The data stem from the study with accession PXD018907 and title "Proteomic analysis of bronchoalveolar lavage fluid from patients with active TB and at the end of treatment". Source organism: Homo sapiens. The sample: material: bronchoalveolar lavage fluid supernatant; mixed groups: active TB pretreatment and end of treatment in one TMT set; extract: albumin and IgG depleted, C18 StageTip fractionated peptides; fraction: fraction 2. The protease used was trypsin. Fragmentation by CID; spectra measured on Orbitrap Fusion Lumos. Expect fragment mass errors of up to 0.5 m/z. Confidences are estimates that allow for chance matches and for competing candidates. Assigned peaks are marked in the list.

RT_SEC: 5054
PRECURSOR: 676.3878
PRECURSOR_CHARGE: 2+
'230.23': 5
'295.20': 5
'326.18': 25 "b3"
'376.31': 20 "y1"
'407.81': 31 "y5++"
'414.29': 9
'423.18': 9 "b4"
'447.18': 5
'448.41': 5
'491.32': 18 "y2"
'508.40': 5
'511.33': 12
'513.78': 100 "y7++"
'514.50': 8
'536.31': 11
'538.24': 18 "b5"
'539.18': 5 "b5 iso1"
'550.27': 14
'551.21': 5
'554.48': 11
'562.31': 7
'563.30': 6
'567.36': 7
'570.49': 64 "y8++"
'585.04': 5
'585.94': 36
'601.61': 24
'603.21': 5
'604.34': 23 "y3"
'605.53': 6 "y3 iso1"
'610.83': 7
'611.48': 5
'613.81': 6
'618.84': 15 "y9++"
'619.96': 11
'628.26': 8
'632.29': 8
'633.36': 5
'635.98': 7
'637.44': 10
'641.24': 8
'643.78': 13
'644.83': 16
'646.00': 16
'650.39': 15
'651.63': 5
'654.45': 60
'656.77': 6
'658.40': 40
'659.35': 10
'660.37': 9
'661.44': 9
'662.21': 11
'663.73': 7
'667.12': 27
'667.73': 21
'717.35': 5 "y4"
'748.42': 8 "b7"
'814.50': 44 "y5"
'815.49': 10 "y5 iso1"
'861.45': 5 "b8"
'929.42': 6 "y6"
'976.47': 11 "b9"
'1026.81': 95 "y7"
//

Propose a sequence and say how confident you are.
DPLPDPLLDK(tmt) - 99%

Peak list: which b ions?
b3, b4, b5, b7, b8 and b9.

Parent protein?
Pulmonary surfactant-associated protein B (SFTPB, P07988), residues 166 to 175.

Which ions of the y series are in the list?
y1, y2, y3, y4, y5, y6, y7, y8 and y9.

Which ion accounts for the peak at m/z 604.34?
The signal at m/z 604.34 is annotated y3: the last 3 residues (LDK), charge 1+.